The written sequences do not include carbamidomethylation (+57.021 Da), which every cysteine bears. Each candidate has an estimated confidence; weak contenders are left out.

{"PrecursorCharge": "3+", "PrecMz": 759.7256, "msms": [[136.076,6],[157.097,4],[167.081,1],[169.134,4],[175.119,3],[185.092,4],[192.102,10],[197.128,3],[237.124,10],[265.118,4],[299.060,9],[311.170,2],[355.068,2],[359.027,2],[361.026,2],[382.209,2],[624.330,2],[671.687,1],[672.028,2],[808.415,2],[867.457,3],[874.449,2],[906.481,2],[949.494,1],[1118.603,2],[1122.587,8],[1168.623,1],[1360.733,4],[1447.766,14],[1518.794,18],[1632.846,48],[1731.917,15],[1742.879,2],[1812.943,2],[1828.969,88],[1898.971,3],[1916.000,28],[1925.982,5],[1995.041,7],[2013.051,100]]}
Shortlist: {"YTPSPVNASLENLGGGEFLRR": 0.99}
Mods: none
Calculated mass: 2276.1549 Da
Mass error: +0.0 ppm
Bonds covered: 11 of 20
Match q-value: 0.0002
Precursor neutral mass: 2276.155 Da
Order not fixed by the main ion series: Y1-T2, N12-R20
Peaks accounted for:
- y1, 175.119
- y10, 1118.603
- y11^2+, 624.330
- y12, 1360.733
- y13, 1447.766
- y14, 1518.794
- y15, 1632.846
- y16, 1731.917
- y17, 1828.969
- y18, 1916.000
- y19, 2013.051
- y19^3+, 671.687
- b2, 265.118
- y8-NH3, 874.449
- y15-NH3^2+, 808.415
- y17-NH3^2+, 906.481
- y18-NH3, 1898.971
- y18-H2O^2+, 949.494
- y19-H2O, 1995.041
- a2, 237.124
- PS-CO internal, 157.097
- PS-H2O internal, 167.081
- PV-CO internal, 169.134
- PS internal, 185.092
- PV internal, 197.128
- PVN internal, 311.170
- PVNA internal, 382.209
- immonium Y, 136.076

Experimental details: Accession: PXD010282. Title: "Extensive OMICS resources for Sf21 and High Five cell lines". Species in the dataset: Spodoptera frugiperda and Trichoplusia ni. Recorded for this sample: strain: High Five; material: cells; extract: tryptic peptides, high pH reversed-phase prefractionated; method: MaxQuant Andromeda peak list, HCD FTMS. Protease for the digest: trypsin. The software merged each recognised isotope cluster into one peak at charge 1.